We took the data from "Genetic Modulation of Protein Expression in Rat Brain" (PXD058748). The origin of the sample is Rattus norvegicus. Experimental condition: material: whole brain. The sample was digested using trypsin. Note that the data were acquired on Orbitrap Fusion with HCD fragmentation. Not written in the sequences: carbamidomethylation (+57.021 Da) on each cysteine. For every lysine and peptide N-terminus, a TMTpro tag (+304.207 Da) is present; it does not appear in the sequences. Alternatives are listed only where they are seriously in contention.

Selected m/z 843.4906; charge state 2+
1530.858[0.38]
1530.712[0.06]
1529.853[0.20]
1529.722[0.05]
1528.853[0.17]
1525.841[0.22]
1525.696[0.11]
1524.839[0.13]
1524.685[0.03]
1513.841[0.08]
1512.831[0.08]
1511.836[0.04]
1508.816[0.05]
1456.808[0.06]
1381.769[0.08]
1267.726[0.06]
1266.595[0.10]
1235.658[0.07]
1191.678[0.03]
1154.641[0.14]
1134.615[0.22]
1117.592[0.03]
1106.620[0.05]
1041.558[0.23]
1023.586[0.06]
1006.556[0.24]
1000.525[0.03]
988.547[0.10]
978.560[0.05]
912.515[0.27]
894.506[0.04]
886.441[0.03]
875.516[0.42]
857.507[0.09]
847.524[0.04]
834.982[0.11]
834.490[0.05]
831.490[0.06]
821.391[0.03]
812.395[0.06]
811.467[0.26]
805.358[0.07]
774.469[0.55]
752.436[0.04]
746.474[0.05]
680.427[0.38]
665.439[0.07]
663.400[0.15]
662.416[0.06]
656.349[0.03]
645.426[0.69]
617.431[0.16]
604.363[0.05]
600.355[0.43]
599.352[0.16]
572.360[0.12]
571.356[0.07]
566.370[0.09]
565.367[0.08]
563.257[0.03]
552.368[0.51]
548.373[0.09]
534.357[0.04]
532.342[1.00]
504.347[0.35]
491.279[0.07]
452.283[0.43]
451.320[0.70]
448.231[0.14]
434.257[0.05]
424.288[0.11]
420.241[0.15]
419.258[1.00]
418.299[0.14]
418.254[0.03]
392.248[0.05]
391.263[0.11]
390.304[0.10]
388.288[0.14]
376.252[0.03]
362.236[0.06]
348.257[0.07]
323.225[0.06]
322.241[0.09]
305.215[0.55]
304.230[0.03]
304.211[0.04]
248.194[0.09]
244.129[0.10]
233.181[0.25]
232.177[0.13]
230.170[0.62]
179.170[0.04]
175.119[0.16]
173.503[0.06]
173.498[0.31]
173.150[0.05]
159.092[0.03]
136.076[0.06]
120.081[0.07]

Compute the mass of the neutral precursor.
Mass (neutral) 1684.967 Da, computed as (m/z − 1.00728) × 2.

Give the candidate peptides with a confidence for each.
NLIETMQTK - 99%

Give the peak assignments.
[(532.342, "b2"), (419.258, "b1"), (451.320, "y1"), (645.426, "b3"), (305.215, "whole tag"), (774.469, "b4"), (552.368, "y2"), (875.516, "b5"), (680.427, "y3"), (504.347, "a2"), (912.515, "y5"), (811.467, "y4"), (1006.556, "b6"), (1041.558, "y6"), (1134.615, "b7"), (617.431, "a3"), (663.400, "y3-NH3"), (1154.641, "y7"), (834.982, "parent-NH3²⁺"), (391.263, "a1"), (988.547, "b6-H2O"), (857.507, "b5-H2O"), (1235.658, "b8"), (1267.726, "y8"), (662.416, "y3-H2O"), (978.560, "a6"), (834.490, "parent-H2O²⁺"), (746.474, "a4"), (1106.620, "a7"), (534.357, "y2-H2O"), (894.506, "y5-H2O"), (847.524, "a5"), (1117.592, "b7-NH3")]

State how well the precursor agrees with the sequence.
From the calculated m/z, 843.4912, an error of -0.7 ppm follows.

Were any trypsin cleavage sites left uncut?
Missed sites: 0.

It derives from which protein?
Trifunctional purine biosynthetic protein adenosine-3 (Gart, A6JLG8), residues 780 to 788.

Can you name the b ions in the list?
b1, b2, b3, b4, b5, b6, b7 and b8.